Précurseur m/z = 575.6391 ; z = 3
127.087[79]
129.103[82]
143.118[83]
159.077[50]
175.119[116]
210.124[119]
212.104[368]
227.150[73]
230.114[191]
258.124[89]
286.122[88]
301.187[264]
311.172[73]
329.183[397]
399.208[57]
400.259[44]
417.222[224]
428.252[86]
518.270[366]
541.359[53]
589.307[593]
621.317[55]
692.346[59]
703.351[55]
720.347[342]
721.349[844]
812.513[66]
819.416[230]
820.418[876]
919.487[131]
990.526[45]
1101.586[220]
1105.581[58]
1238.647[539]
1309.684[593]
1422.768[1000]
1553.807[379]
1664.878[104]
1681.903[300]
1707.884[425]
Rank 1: (carb)-KMLAHC(cam)EAVTPIRR 0.80 / K(carb)MLAHC(cam)EAVTPIRR 0.10
The peaks do not settle the modification site.
Neutral mass: 1723.895 Da
Ion assignments (first sequence): y1 (175.12) | y4 (541.36) | y7 (812.51) | y9 (1101.59) | y10 (1238.65) | y11 (1309.68) | y12 (1422.77) | y13 (1553.81) | b2-NH3 (286.12) | b3-NH3 (399.21)

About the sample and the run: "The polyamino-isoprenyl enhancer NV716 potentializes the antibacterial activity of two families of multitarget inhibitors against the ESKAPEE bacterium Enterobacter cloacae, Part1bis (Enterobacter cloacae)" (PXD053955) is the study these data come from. Source species: Enterobacter cloacae. Sample details: strain: ATCC 23355; material: cell lysate; extract: streptavidin enrichment of click-labelled proteins. Digestion of the proteins employed trypsin. Mass spectrometer: Q Exactive Plus. Fragments with a clear isotope pattern were recalculated as singly charged ions.